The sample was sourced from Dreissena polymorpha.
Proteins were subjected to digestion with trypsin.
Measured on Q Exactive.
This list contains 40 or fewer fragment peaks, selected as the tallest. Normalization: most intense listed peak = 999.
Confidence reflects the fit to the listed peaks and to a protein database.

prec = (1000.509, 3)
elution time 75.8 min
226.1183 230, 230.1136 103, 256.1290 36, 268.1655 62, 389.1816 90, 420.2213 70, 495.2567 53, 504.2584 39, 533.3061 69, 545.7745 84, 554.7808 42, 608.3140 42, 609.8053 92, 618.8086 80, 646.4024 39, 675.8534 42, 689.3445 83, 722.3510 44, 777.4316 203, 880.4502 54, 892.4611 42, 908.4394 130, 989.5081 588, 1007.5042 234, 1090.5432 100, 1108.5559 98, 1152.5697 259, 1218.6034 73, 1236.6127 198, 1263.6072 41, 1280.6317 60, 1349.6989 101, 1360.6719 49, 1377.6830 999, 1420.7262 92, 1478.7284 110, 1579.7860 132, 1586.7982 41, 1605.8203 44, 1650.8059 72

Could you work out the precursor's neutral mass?
Take the m/z, subtract 1.00728, multiply what remains by 3, and you get 2998.505 Da.

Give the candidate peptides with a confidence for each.
ATLQGHGGWVTQIATTPQYPDMILSASR, 99%

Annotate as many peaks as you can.
* 226.1183 = PQ internal
* 230.1136 = TQ internal
* 268.1655 = b3-H2O
* 389.1816 = PQY internal
* 420.2213 = y4
* 495.2567 = y9 2+
* 504.2584 = b10 2+
* 533.3061 = y5
* 545.7745 = b11-H2O 2+
* 554.7808 = b11 2+
* 608.3140 = b6
* 609.8053 = b12-H2O 2+
* 618.8086 = b12 2+
* 689.3445 = y12 2+
* 722.3510 = b8
* 777.4316 = y7
* 892.4611 = y8
* 908.4394 = b9
* 989.5081 = y9
* 1007.5042 = b10
* 1090.5432 = b11-H2O
* 1108.5559 = b11
* 1152.5697 = y10
* 1218.6034 = b12-H2O
* 1236.6127 = b12
* 1263.6072 = y11-NH3
* 1280.6317 = y11
* 1349.6989 = b13
* 1360.6719 = y12-NH3
* 1377.6830 = y12
* 1420.7262 = b14
* 1478.7284 = y13
* 1579.7860 = y14
* 1605.8203 = b16-NH3
* 1650.8059 = y15

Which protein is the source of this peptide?
Small ribosomal subunit protein RACK1 (DPMN_025472, A0A9D4LPD0), residues 5 to 32.

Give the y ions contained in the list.
y4, y5, y7, y8, y9, y10, y11, y12, y13, y14 and y15.

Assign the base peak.
Ion y12 is the peak at m/z 1377.6830: the last 12 residues (PQYPDMILSASR), charge 1+.